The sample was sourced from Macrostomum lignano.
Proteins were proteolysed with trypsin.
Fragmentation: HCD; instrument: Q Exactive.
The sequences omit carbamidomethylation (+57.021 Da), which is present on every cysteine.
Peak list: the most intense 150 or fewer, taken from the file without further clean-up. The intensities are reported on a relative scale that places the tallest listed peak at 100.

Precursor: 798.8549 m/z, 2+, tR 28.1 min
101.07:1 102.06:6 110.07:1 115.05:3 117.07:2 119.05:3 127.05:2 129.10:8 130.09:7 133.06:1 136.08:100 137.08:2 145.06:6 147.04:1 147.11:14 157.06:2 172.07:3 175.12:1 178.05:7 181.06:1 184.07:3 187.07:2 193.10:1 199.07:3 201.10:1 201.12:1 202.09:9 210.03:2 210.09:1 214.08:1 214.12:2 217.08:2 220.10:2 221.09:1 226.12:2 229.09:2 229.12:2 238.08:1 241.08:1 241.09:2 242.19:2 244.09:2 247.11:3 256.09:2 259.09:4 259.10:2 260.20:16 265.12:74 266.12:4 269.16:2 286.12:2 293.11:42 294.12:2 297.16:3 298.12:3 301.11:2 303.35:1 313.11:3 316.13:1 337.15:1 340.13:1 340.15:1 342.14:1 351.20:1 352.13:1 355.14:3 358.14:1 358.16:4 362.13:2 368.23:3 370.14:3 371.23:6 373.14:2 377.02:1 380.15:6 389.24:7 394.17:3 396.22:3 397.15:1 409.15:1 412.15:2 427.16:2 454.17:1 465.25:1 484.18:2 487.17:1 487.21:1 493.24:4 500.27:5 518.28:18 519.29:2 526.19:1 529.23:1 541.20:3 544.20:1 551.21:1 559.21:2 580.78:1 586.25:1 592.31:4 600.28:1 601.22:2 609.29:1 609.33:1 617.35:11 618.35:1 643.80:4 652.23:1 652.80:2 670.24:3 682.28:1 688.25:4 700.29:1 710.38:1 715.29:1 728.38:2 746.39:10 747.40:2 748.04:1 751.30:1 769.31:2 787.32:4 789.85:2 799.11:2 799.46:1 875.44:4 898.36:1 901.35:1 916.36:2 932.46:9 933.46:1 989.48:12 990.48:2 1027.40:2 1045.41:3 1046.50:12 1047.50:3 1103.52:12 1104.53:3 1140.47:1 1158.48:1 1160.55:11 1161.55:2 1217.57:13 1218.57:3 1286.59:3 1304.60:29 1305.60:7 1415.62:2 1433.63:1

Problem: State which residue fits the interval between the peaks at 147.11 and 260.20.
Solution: Subtraction gives 113.09, which matches the residue mass of leucine or isoleucine (L/I) (113.08).

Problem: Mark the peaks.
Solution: 147.11 y1 +K | 260.20 y2 +L | 389.24 y3 +E | 518.28 y4 +E | 617.35 y5 +V | 746.39 y6 +E | 875.44 y7 +E | 932.46 y8 +G | 989.48 y9 +G | 1046.50 y10 +G | 1103.52 y11 +G | 1160.55 y12 +G | 580.78 y12^2+ | 1217.57 y13 +G | 609.29 y13^2+ | 1304.60 y14 +S | 652.80 y14^2+ | 1433.63 y15 +E | 293.11 b2 +YE | 380.15 b3 +S | 551.21 b6 +GGG | 129.10 y1-H2O | 130.09 y1-NH3 | 242.19 y2-H2O | 371.23 y3-H2O | 500.27 y4-H2O | 728.38 y6-H2O | 600.28 y13-H2O^2+ | 1286.59 y14-H2O | 643.80 y14-H2O^2+ | 1415.62 y15-H2O | 362.13 b3-H2O | 265.12 a2 | 789.85 prec-H2O^2+ | 115.05 int(GG) | 117.07 int(SG-CO) | 127.05 int(SG-H2O) | 145.06 int(SG) | 172.07 int(GGG) | 187.07 int(GE) | 199.07 int(ES-H2O) | 201.12 int(EV-CO) | 217.08 int(ES) | 229.09 int(GGGG) | 229.12 int(EV) | 241.08 int(EE-H2O) | 244.09 int(GGE) | 259.09 int(EE) | 259.10 int(SGGG) | 301.11 int(GGGE) | 340.15 int(EEV-H2O) | 358.16 int(EEV) | 373.14 int(GGEE) | 487.21 int(EEVE) | 102.06 imm E | 136.08 imm Y | 137.08 imm Y isotope | 266.12 a2 isotope | 294.12 b2 isotope | 519.29 y4 isotope | 618.35 y5 isotope | 747.40 y6 isotope | 933.46 y8 isotope | 990.48 y9 isotope | 1047.50 y10 isotope | 1104.53 y11 isotope | 1161.55 y12 isotope | 1218.57 y13 isotope | 1305.60 y14 isotope

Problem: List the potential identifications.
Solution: YESGGGGGGEEVEELK, secure

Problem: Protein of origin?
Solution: Myosin heavy chain (BOX15_Mlig030327g1, A0A267EE99), residues 1372 to 1387 (other genes whose proteins hold it: 3).

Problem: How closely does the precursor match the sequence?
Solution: Against the calculated m/z of 798.8548, the error is +0.1 ppm.

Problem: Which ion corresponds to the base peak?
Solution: At m/z 136.08: imm Y, corresponding to the immonium ion of tyrosine.

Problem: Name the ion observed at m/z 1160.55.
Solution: You are looking at y12 at m/z 1160.55, which corresponds to the last 12 residues (GGGGGEEVEELK), charge 1+.